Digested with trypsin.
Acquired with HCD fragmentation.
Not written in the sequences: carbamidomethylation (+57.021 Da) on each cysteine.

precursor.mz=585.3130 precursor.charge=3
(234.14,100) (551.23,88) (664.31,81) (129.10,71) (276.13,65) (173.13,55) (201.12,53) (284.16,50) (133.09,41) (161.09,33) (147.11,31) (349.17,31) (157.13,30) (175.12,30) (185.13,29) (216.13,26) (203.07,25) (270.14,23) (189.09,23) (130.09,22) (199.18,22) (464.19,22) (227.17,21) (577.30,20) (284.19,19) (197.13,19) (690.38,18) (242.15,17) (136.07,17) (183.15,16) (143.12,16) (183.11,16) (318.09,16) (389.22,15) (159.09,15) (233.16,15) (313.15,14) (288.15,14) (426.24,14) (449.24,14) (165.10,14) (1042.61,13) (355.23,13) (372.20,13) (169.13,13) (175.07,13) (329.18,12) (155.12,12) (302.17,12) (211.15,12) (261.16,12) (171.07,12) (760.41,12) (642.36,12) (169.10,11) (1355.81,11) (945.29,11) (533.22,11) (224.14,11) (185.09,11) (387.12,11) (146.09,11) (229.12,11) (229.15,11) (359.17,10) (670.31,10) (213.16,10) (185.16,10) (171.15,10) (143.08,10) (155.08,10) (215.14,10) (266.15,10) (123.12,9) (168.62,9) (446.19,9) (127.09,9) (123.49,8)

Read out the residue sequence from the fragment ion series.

At charge 3+, a precursor m/z of 585.3130 gives a neutral mass of 1752.917 Da.

Take water plus a proton (19.018) as the start and read the y series from the C-terminus:
y1 147.11: +128.09 = K
y2 234.14: +87.03 = S
y3 349.17: +115.03 = D
y4 464.19: +115.02 = D
y5 551.23: +87.04 = S
y6 664.31: +113.08 = L/I
Last y ion to whole peptide (MH+): 1089.61 = unidentified residues

b ions read from the N-terminal end; the starting point is a proton (1.007):
b2 189.09: +188.08 = tentatively S + T, order unknown
b3 302.17: +113.08 = L/I
b4 449.24: +147.07 = F
b5 577.30: +128.06 = Q
b6 690.38: +113.08 = L/I

Between the cleavages of b 690.38 and y 664.31, by the precursor mass: 400.24 = unidentified residues

These singly charged ions give only part of the sequence: <gap 188.08>LFQL<gap 400.24>LSDDSK. L stands for leucine or isoleucine, which have the same mass.

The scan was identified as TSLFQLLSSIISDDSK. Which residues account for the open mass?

The gap of 188.08 is TS, calculated 188.080.
The gap of 400.24 is LSSI, calculated 400.232.
Its calculated mass is 1752.915 Da, and the precursor gives 1752.917.

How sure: secure
Peak labels:
147.11  y1
234.14  y2
349.17  y3
464.19  y4
551.23  y5
664.31  y6
189.09  b2
302.17  b3
449.24  b4
577.30  b5
690.38  b6
129.10  y1-18
130.09  y1-17
216.13  y2-18
446.19  y4-18
533.22  y5-18
171.07  b2-18
284.16  b3-18
161.09  a2
270.14  LSS-18 internal
288.15  LSS internal
318.09  SDD internal
355.23  QLL internal
389.22  LFQ internal